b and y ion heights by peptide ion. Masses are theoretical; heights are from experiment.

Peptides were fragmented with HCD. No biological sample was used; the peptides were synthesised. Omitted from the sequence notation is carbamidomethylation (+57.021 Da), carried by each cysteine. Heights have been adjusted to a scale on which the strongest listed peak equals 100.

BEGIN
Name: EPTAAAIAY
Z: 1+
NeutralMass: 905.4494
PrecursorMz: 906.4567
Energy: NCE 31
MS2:
182.081 [1](y1)  227.103 [5](b2)
253.118 [7](y2)  328.150 [4](b3)
399.187 [13](b4)  470.225 [33](b5)
541.262 [100](b6)  654.346 [25](b7)
680.361 [3](y7)  725.383 [5](b8)
END

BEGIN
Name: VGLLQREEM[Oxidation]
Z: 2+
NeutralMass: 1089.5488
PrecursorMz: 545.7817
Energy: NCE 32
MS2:
157.097 [21](b2)  166.053 [43](y1)
270.181 [41](b3)  295.096 [2](y2)
383.265 [2](b4)  411.195 [10](y6++)
467.737 [6](y7++)  580.240 [31](y4)
667.425 [6](b6)  708.298 [88](y5)
796.468 [7](b7)  821.382 [100](y6)
925.510 [18](b8)  934.466 [17](y7)
991.488 [66](y8)
END

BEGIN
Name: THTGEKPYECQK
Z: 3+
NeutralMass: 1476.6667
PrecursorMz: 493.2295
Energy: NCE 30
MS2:
147.113 [20](y1)  239.114 [100](b2)
340.162 [12](b3)  376.190 [3](b7++)
412.684 [51](y6++)  435.202 [12](y3)
476.731 [5](y7++)  526.226 [12](b5)
564.245 [17](y4)  569.763 [20](y9++)
620.287 [96](y10++)  727.308 [20](y5)
824.361 [72](y6)
END

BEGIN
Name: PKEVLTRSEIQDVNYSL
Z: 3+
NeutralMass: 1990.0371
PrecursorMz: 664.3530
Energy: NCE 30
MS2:
132.102 [42](y1)  219.134 [60](y2)
226.155 [22](b2)  355.198 [8](b3)
382.197 [6](y3)  454.266 [7](b4)
520.790 [4](b9++)  567.350 [3](b5)
577.332 [13](b10++)  641.362 [26](b11++)
698.875 [81](b12++)  748.409 [56](b13++)
805.431 [100](b14++)  886.963 [25](b15++)
930.479 [10](b16++)  947.499 [5](y16++)
1040.573 [5](b9)  1153.658 [5](b10)
END

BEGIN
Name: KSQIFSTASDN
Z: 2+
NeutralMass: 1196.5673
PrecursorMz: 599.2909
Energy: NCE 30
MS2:
133.061 [100](y1)  248.088 [36](y2)
335.120 [28](y3)  344.193 [11](b3)
406.157 [8](y4)  457.277 [70](b4)
507.205 [8](y5)  594.237 [12](y6)
604.345 [34](b5)  691.377 [15](b6)
792.425 [24](b7)  863.462 [32](b8)
950.494 [21](b9)  1065.521 [44](b10)
END

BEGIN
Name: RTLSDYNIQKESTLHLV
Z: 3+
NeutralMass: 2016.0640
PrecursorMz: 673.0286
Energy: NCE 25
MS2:
231.170 [33](y2)  368.229 [33](y3)
573.299 [67](b5)  674.846 [33](b11++)
798.436 [33](y7)  825.428 [100](b14++)
850.405 [67](b7)  893.958 [100](b15++)
926.531 [33](y8)  963.489 [33](b8)
1091.548 [33](b9)
END

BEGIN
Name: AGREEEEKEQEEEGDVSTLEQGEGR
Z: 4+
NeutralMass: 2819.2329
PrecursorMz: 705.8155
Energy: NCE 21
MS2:
175.119 [3](y1)  232.140 [15](y2)
273.635 [8](y5++)  338.156 [9](y6++)
361.183 [8](y3)  394.698 [17](y7++)
418.204 [59](y4)  445.222 [13](y8++)
488.738 [12](y9++)  525.225 [3](b13+++)
538.273 [3](y10++)  546.263 [59](y5)
582.575 [16](b15+++)  593.770 [3](b10++)
615.598 [21](b16+++)  644.608 [13](b17+++)
658.292 [9](b11++)  672.295 [45](b6)
675.306 [100](y6)  678.291 [3](b18+++)
715.985 [5](b19+++)  722.813 [5](b12++)
753.339 [3](y14++)  759.000 [13](b20+++)
760.003 [4](y20+++)  787.334 [7](b13++)
788.390 [28](y7)  801.337 [1](b7)
801.686 [5](b21+++)  815.845 [3](b14++)
820.693 [7](b22+++)  873.358 [61](b15++)
889.437 [13](y8)  922.893 [43](b16++)
966.409 [24](b17++)  976.469 [13](y9)
1016.933 [40](b18++)  1073.475 [17](b19++)
1074.980 [4](y19++)  1137.996 [8](b20++)
1139.501 [1](y20++)
END

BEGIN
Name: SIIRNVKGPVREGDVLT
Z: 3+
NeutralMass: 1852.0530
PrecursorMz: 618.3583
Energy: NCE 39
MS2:
120.066 [14](y1)  201.123 [5](b2)
233.150 [3](y2)  434.772 [2](b8++)
470.309 [3](b4)  584.352 [5](b5)
610.883 [2](b11++)  675.404 [1](b12++)
683.420 [3](b6)  703.915 [1](b13++)
761.428 [100](b14++)  810.963 [6](b15++)
867.505 [1](b16++)  1042.553 [2](y10)
END